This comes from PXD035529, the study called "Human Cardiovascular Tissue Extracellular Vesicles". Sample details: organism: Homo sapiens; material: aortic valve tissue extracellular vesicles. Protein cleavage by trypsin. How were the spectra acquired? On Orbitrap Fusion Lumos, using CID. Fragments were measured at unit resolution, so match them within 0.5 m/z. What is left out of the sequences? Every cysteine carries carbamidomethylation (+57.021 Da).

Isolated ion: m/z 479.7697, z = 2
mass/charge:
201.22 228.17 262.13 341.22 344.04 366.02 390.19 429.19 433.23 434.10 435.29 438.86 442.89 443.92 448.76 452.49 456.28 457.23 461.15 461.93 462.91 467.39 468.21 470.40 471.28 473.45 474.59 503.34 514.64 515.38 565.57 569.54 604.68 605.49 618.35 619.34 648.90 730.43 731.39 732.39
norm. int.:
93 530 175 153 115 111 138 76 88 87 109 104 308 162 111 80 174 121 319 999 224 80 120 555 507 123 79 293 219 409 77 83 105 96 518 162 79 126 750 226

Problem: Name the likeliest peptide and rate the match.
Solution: LNIDLQSR [0.99]

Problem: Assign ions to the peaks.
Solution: b2 228.17, y2 262.13, b3 341.22, y3 390.19, b4 456.28, y4 503.34, y5 618.35, y5 isotope 619.34, y6 731.39, y6 isotope 732.39

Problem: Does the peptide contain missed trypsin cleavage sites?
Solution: No missed cleavages.

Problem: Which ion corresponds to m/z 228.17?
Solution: Peak m/z 228.17 -> b2: the first 2 residues (LN), charge 1+.